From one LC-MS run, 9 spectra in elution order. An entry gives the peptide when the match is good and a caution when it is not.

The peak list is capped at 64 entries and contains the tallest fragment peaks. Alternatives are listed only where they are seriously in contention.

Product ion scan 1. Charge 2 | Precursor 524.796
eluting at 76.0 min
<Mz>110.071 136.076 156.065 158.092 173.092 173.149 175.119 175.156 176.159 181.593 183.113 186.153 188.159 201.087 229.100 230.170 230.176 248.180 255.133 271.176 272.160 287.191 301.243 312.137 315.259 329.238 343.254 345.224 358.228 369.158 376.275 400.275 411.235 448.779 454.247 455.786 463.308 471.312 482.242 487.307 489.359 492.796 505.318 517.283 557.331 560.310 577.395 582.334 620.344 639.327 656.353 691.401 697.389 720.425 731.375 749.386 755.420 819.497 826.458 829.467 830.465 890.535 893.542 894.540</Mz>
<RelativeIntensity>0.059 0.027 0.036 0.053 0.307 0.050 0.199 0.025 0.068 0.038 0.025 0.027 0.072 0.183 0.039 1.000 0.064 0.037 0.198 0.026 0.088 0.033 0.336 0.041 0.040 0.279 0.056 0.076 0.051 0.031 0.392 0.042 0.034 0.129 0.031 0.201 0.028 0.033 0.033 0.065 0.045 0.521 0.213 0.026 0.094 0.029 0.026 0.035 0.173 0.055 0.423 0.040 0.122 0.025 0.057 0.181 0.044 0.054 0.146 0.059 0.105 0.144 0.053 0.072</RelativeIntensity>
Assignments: 175.119 y1 +R, 345.224 y3 +GI, 329.238 b1 +[TMT6plex]-V, 557.331 b3 +PM, 158.092 y1-NH3, 271.176 y2-NH3, 656.353 y6-CH4SO, 697.389 b5-CH4SO, 301.243 a1, 492.796 parent-CH4SO 2+, 230.170 whole tag
Hits:
  [TMT6plex]-VPMM[Oxidation]GIR (confidence 85%)
  something else (confidence 15%)
Residues the ladder does not order: P2-M3, G5-I6

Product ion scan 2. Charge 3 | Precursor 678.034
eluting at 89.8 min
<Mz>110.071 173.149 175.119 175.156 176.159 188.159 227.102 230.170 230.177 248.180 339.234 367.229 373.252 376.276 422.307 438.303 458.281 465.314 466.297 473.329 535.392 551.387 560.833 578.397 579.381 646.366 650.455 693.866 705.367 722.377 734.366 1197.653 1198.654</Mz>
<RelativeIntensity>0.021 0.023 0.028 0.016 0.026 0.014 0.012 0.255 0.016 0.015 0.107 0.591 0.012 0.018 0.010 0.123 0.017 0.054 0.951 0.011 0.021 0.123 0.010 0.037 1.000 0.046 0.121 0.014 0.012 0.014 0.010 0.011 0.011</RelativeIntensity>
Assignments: 175.119 y1 +R, 646.366 y6, 693.866 b10 2+, 722.377 b11 2+ +G, 1197.653 b8-NH3, 230.170 whole tag, 1198.654 b8-NH3 M+1
Hits:
  [TMT6plex]-GK[TMT6plex]EPAESGGDGPFGLR (confidence 60%)
  something else (confidence 40%)

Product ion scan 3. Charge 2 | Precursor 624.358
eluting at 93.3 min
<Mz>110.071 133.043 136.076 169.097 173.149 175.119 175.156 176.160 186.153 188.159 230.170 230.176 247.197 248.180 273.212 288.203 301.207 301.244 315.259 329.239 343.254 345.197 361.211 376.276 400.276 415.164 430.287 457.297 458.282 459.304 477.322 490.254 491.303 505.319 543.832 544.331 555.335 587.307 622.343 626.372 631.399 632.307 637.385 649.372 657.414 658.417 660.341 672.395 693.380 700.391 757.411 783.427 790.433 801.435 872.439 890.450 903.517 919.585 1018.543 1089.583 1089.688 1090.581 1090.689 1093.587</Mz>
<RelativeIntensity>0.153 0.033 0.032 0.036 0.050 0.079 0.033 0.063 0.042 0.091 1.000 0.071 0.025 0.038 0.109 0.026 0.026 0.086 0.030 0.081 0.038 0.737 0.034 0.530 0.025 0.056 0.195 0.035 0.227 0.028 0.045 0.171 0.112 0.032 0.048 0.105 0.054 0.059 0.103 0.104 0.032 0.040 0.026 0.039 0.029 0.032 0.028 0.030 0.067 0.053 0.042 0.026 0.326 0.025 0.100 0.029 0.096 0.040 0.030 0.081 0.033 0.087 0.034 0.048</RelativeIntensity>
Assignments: 376.276 y1 +K[TMT6plex], 491.303 y2 +D, 622.343 y3 +M, 693.380 y4 +A, 790.433 y5 +P, 903.517 y6 +L, 345.197 b1 +[TMT6plex]-D, 458.282 b2 +L, 555.335 b3 +P, 626.372 b4 +A, 757.411 b5 +M, 872.439 b6 +D, 430.287 a2, 169.097 internal PA, 415.164 internal PAMD, 230.170 whole tag
Hits:
  [TMT6plex]-DLPAMDK[TMT6plex] (confidence 99%)
Residues the ladder does not order: none
Looks chimeric with: [TMT6plex]-MEPLTC[Carbamidomethyl]ASTGSEK[TMT6plex] (3+), giving 490.254 b2, 505.319 y2, 587.307 b3, 649.372 y4, 700.391 b4, 801.435 b5

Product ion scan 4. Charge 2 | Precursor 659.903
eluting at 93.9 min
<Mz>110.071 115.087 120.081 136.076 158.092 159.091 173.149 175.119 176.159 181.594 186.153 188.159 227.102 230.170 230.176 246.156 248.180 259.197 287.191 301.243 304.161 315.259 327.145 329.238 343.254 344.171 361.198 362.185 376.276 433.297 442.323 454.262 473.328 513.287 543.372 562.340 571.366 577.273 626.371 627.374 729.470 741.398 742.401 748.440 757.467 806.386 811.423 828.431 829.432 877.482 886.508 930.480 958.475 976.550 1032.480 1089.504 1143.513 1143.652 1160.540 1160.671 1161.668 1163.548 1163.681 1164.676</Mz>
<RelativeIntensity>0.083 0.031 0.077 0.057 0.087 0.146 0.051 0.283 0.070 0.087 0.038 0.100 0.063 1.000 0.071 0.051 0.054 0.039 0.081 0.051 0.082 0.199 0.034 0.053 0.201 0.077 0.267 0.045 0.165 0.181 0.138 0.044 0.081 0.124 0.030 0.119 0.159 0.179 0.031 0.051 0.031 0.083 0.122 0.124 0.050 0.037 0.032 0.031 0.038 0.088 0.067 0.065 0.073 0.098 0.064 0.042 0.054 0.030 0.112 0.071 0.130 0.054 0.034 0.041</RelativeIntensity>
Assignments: 376.276 y1 +K[TMT6plex], 433.297 y2 +G, 562.340 y3 +E, 748.440 y5 +SV, 877.482 y6 +E, 976.550 y7 +V, 343.254 b1 +[TMT6plex]-I, 442.323 b2 +V, 571.366 b3 +E, 757.467 b5 +SV, 886.508 b6 +E, 315.259 a1, 543.372 a3, 729.470 a5, 230.170 whole tag
Hits:
  [TMT6plex]-IVESVEGK[TMT6plex] (confidence 99%)
Residues the ladder does not order: S4-V5
Looks chimeric with: [TMT6plex]-GPEIDSEWR (2+), giving 175.119 y1, 361.198 y2, 513.287 b3, 577.273 y4, 626.371 b4, 741.398 b5, 828.431 b6

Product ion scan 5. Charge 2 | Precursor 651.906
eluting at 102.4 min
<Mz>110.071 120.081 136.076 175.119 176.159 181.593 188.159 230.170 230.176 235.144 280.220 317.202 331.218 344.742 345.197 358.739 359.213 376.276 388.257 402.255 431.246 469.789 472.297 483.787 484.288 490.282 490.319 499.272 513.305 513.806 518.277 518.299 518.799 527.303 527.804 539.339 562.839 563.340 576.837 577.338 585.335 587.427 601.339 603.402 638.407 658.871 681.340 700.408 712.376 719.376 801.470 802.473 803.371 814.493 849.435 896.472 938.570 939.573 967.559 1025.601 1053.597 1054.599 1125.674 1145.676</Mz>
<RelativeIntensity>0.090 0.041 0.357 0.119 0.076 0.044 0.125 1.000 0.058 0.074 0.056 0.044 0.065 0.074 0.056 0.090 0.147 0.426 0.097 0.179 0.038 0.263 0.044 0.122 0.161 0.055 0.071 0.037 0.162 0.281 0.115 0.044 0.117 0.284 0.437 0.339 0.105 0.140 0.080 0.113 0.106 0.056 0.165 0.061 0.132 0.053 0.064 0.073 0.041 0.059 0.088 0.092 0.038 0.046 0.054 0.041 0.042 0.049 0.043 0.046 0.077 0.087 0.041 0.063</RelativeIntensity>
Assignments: 376.276 y1 +K[TMT6plex], 490.319 y2 +N, 603.402 y3 +L, 359.213 b1 +[TMT6plex]-E, 472.297 b2 +I, 601.339 b3 +E, 700.408 b4 +V, 814.493 y5-NH3, 331.218 a1, 230.170 whole tag
Hits:
  [TMT6plex]-EIEVLNK[TMT6plex] (confidence 90%)
Residues the ladder does not order: none

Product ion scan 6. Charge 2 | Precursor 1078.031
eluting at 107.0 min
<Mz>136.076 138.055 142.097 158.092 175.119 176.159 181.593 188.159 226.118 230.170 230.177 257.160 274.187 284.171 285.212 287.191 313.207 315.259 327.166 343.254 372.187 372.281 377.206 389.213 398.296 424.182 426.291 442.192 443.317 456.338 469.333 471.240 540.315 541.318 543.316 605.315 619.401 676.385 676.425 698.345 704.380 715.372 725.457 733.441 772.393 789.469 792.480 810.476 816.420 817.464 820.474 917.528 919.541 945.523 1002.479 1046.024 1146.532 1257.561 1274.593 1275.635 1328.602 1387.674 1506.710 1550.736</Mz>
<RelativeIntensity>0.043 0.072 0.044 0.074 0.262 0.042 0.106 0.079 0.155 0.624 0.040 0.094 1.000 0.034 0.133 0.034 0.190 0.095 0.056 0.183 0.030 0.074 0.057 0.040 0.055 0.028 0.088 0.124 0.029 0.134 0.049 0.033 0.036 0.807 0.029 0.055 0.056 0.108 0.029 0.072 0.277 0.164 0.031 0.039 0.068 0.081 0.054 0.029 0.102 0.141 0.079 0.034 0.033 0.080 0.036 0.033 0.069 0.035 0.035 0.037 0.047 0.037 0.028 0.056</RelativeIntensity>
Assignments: 175.119 y1 +R, 274.187 y2 +V, 389.213 y3 +D, 715.372 y6 +PQT, 816.420 y7 +T, 1002.479 y9 +GE, 1146.532 y11 +GS, 1274.593 y12 +Q, 1387.674 y13 +L, 1550.736 y14 +Y, 377.206 b1 +[TMT6plex]-M[Oxidation], 605.315 b3 +LD, 158.092 y1-NH3, 257.160 y2-NH3, 372.187 y3-NH3, 698.345 y6-NH3, 1257.561 y12-NH3, 426.291 b2-CH4SO, 541.318 b3-CH4SO, 704.380 b4-CH4SO, 817.464 b5-CH4SO, 945.523 b6-CH4SO, 1275.635 b10-CH4SO, 1046.024 parent-CH4SO 2+, 327.166 internal TPQ, 442.192 internal PQTD, 136.076 Imm-Y, 230.170 whole tag
Hits:
  [TMT6plex]-M[Oxidation]LDYLQGSGETPQTDVR (confidence 99%)
Residues the ladder does not order: L2-D3, G7-S8, G9-E10, P12-T14

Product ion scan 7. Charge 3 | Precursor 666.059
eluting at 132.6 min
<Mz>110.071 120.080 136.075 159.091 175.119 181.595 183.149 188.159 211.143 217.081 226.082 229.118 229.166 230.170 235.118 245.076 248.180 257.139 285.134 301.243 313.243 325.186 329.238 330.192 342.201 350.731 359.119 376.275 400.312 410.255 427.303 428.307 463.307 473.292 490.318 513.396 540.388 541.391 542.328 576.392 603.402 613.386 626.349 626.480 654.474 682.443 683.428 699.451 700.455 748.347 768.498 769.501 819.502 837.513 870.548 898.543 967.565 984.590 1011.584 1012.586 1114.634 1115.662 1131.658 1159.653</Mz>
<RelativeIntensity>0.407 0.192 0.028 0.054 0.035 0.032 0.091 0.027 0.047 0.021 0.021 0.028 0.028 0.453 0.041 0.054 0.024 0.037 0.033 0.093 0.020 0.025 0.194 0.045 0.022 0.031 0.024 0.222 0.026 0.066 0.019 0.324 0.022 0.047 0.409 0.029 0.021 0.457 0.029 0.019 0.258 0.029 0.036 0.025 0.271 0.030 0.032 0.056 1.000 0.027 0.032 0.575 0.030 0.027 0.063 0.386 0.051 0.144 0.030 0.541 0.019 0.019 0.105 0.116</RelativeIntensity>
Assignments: 376.275 y1 +K[TMT6plex], 490.318 y2 +N, 603.402 y3 +L, 700.455 y4 +P, 350.731 y4 2+, 837.513 y5 +H, 984.590 y6 +F, 329.238 b1 +[TMT6plex]-V, 428.307 b2 +V, 541.391 b3 +L, 654.474 b4 +L, 769.501 b5 +D, 898.543 b6 +E, 1012.586 b7 +N, 1159.653 b8 +F, 473.292 y2-NH3, 682.443 y4-H2O, 683.428 y4-NH3, 301.243 a1, 400.312 a2, 513.396 a3, 626.480 a4, 870.548 a6, 1131.658 a8, 183.149 internal PL-CO, 211.143 internal PL, 217.081 internal DE-CO, 229.118 internal LD, 235.118 internal HP, 245.076 internal DE, 257.139 internal FH-CO, 285.134 internal FH, 325.186 internal PLN, 342.201 internal LLD, 359.119 internal DEN, 110.071 Imm-H, 120.080 Imm-F, 230.170 whole tag
Hits:
  [TMT6plex]-VVLLDENFHPLNK[TMT6plex] (confidence 99%)
Residues the ladder does not order: none

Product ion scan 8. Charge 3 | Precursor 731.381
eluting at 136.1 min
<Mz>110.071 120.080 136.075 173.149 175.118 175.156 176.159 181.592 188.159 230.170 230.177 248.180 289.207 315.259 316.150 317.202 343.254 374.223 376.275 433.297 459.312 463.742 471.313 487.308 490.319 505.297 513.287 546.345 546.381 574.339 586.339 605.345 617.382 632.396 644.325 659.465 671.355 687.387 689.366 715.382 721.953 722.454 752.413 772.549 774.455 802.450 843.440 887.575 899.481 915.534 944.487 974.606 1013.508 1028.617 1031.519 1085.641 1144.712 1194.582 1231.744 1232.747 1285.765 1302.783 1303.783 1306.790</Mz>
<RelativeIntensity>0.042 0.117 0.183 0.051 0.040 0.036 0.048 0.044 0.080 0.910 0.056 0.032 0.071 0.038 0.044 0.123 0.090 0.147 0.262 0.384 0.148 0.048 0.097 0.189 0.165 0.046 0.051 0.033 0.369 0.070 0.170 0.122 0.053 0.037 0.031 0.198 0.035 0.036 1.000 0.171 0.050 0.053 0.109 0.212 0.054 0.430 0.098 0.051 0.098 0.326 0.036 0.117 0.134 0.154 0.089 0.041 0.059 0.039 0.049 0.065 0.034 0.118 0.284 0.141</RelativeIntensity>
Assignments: 376.275 y1 +K[TMT6plex], 490.319 y2 +N, 605.345 y3 +D, 752.413 y4 +F, 899.481 y5 +F, 343.254 b1 +[TMT6plex]-I, 471.313 b2 +Q, 586.339 b3 +D, 715.382 b4 +E, 843.440 b5 +Q, 944.487 b6 +T, 1031.519 b7 +S, 1194.582 b8 +Y, 1013.508 b7-H2O, 315.259 a1, 687.387 a4, 120.080 Imm-F, 136.075 Imm-Y, 230.170 whole tag
Hits:
  [TMT6plex]-IQDEQTSYVFFDNK[TMT6plex] (confidence 99%)
Residues the ladder does not order: none
Looks chimeric with: [TMT6plex]-SGLSDIILGK[TMT6plex] (2+), giving 374.223 b2, 433.297 y2, 487.308 b3, 546.381 y3, 574.339 b4, 659.465 y4, 689.366 b5, 772.549 y5, 802.450 b6, 887.575 y6, 915.534 b7, 974.606 y7, 1028.617 b8, 1085.641 b9, 1144.712 y9

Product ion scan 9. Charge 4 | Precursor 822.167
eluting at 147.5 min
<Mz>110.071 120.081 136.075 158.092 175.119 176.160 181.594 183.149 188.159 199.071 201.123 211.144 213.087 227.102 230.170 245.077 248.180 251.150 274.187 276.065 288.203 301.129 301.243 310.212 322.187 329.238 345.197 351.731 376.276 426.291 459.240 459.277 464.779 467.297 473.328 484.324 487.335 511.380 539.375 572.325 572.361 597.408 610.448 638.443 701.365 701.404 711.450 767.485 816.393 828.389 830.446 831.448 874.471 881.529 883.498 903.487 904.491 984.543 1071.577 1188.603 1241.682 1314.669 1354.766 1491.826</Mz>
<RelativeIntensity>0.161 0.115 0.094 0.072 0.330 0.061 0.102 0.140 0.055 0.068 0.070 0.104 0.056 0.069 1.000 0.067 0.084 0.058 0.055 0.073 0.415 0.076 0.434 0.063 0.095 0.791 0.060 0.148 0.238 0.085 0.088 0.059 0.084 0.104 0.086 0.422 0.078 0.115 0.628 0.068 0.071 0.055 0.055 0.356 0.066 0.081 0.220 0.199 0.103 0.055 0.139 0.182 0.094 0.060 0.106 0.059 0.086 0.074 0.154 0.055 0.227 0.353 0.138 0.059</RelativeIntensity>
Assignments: 175.119 y1 +R, 274.187 y2 +V, 484.324 y4 +PI, 597.408 y5 +I, 711.450 y6 +N, 883.498 y8 +GD, 984.543 y9 +T, 1071.577 y10 +S, 1241.682 y12 +GL, 1354.766 y13 +L, 1491.826 y14 +H, 329.238 b1 +[TMT6plex]-V, 426.291 b2 +P, 539.375 b3 +I, 638.443 b4 +V, 767.485 b5 +E, 881.529 b6 +N, 158.092 y1-NH3, 467.297 y4-NH3, 301.243 a1, 511.380 a3, 610.448 a4, 183.149 internal PI-CO, 201.123 internal LS, 211.144 internal PI, 251.150 internal HL, 276.065 internal C[Carbamidomethyl]D, 301.129 internal YH, 310.212 internal PIV, 110.071 Imm-H, 136.075 Imm-Y, 230.170 whole tag
Hits:
  [TMT6plex]-VPIVENSEC[Carbamidomethyl]DMQYHLGLSTGDNIPIVR (confidence 99%)
Residues the ladder does not order: S7-Y13, G16-L17, G20-D21, P24-I25

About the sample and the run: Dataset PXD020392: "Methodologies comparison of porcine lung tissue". Origin (species): Sus scrofa domesticus. Sample conditions: material: lung tissue; tmt mix: control and hydrogen sulfide inhalation lung samples; fraction: fraction 4. Enzyme used for proteolysis: trypsin. Spectra were acquired by HCD fragmentation; the instrument was Orbitrap Fusion Lumos.